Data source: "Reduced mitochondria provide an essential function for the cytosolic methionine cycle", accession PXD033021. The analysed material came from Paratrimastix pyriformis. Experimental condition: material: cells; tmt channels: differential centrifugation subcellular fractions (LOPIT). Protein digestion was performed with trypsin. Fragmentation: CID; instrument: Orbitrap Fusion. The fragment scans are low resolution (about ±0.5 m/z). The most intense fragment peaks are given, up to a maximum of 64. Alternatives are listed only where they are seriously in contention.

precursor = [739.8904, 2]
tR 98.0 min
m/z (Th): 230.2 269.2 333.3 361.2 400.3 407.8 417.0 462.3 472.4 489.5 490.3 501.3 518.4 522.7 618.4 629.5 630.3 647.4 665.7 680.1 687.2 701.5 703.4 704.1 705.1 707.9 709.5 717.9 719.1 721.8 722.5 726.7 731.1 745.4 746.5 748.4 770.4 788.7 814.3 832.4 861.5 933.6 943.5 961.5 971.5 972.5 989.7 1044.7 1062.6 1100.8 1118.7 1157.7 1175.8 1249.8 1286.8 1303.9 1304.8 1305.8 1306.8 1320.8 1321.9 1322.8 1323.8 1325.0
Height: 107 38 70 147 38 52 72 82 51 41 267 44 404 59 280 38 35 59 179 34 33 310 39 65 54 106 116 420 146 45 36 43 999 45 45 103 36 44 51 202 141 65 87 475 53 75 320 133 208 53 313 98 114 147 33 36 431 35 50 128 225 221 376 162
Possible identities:
1. [TMT6plex]-MEQLTETLER, probability 99%
Modified residues: a TMT 6/10/11-plex tag on the N-terminus
Calculated mass: 1477.7649 Da
Bond coverage: 9 of 9
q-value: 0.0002
Taxon: Paratrimastix pyriformis
Observed mass: 1477.766 Da
Order not fixed by the main ion series: none
Labelled peaks: a1 = 333.3, b1 = 361.2, y3-NH3 = 400.3, a2 = 462.3, b2-H2O = 472.4, b2 = 490.3, y4-NH3 = 501.3, y4 = 518.4, b3 = 618.4, y5-H2O = 629.5, y5 = 647.4, a4 = 703.4, precursor-H2O^2 = 731.1, y6 = 748.4, b5 = 832.4, y7 = 861.5, a6 = 933.6, b6-H2O = 943.5, b6 = 961.5, y8-H2O = 971.5, y8-NH3 = 972.5, y8 = 989.7, b7-H2O = 1044.7, b7 = 1062.6, y9 = 1118.7, b8-H2O = 1157.7, b8 = 1175.8, b9-H2O = 1286.8, b9 = 1304.8, b9 isotope = 1305.8